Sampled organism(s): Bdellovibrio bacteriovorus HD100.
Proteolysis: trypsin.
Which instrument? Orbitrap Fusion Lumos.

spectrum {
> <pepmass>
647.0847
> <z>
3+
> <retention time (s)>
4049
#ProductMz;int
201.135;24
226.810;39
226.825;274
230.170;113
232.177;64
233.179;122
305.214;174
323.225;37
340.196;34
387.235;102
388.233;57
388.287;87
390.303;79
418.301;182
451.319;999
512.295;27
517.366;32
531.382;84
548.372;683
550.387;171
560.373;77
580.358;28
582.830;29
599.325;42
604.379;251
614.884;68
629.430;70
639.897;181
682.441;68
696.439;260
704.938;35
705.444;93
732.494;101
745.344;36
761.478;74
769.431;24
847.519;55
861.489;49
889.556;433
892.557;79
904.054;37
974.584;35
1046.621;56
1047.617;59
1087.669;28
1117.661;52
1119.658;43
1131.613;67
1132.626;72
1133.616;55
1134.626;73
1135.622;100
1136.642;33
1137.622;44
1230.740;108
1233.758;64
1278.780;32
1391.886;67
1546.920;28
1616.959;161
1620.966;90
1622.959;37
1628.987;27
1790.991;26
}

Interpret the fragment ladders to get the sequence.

Neutral precursor mass: 1938.232 Da, from m/z 647.0847 at charge 3+.

y ladder as read from the C-terminus, with water plus a proton (19.018) as the base:
y1 451.319: +432.301 = K(+304.21)
y2 548.372: +97.053 = P
y4 732.494: +184.122 = a gap that fits A + L/I (order open)
y5 847.519: +115.025 = D
Gap from the last y ion to MH+: 1091.72 = residues left unassigned

Take a proton (1.007) as the start and read the b series from the N-terminus:
b1 418.301: +417.294 = L/I with the terminal +304.21
b2 531.382: +113.081 = L/I
b ion 1278.780: +747.398 = residues left unassigned
Subtracting water and the last b ion from MH+: 642.45 = residues left unassigned

Across the two ladders, b 531.382 to the complement of y 847.519: 561.35 = a gap that fits E + K(+304.21) (order open)
Across the two ladders, b 1278.780 to the complement of y 732.494: 71.03 = A
Across the two ladders, b 1278.780 to the complement of y 548.372: 113.09 = L/I

These singly charged ions give only part of the sequence: [+304.2071]-LL{561.35}DALPK[+304.2071]. Each L may be isoleucine.

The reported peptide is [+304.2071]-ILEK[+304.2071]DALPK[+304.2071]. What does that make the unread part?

EK[+304.2071] accounts for the 561.35 gap (calc. 561.345).
Peptide mass: 1938.234 Da (calculated).

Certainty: confident, 99%
Marked peaks: 305.214 -> tag ion; 390.303 -> a1; 418.301 -> b1; 451.319 -> y1; 531.382 -> b2; 548.372 -> y2; 604.379 -> b5^2; 639.897 -> b6^2; 696.439 -> b7^2; 704.938 -> y7^2; 732.494 -> y4; 761.478 -> y8^2; 847.519 -> y5; 1278.780 -> b6